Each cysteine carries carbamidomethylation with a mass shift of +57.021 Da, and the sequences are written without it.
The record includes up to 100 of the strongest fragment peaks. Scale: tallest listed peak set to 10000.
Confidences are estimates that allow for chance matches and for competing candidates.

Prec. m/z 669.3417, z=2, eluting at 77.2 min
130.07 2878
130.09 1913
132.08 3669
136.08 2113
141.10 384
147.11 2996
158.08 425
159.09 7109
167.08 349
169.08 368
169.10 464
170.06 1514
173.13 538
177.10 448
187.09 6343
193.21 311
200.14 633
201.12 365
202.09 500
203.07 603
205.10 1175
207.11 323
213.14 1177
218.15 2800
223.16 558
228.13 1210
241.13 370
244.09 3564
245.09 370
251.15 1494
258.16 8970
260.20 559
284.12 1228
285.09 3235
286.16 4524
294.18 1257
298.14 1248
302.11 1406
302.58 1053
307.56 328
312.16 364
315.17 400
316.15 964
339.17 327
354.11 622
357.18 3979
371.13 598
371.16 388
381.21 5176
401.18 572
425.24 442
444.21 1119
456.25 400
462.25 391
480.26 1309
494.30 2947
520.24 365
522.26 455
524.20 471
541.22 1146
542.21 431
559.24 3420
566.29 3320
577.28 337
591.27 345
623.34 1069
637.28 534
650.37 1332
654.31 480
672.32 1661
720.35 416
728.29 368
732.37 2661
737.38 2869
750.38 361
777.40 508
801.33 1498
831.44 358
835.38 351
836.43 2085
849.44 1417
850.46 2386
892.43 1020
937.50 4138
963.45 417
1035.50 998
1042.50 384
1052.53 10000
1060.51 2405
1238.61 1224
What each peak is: y1+ at 147.11 | y2+ at 218.15 | y3+ at 381.21 | y4+ at 494.30 | y5+ at 623.34 | y6+ at 737.38 | y7+ at 850.46 | y8+ at 937.50 | y9+ at 1052.53 | y10+ at 1238.61 | b2+ at 286.16 | b3+ at 401.18 | y1-NH3+ at 130.09 | y2-H2O+ at 200.14 | y2-NH3+ at 201.12 | y6-NH3+ at 720.35 | y9-NH3+ at 1035.50 | a2+ at 258.16 | int(DS) at 203.07 | int(LN) at 228.13 | int(NE) at 244.09 | int(DSL-H2O) at 298.14 | int(WD) at 302.11 | int(SLN) at 315.17 | int(DSL) at 316.15 | int(LNE-H2O) at 339.17 | int(LNE) at 357.18 | int(SLNE) at 444.21 | int(NELY) at 520.24 | imm(Y) at 136.08 | imm(W) at 159.09
Call: VWDSLNELYAK (prob. 99%)
Molecular formula: C62H92N14O19
Explained intensity: 55%
Protein: ATP-dependent Clp protease proteolytic subunit (KK1_022027, A0A151TMX4)
Position in protein: 172-182
Organism: Cajanus cajan
Observed mass: 1336.669 Da
Order taken from the database: none

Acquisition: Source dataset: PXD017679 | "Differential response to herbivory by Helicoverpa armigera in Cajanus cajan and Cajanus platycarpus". The analysed material came from Cajanus cajan. Conditions of this sample: material: leaf. Enzymatic digestion was performed using trypsin. The measurements were made on Q Exactive HF.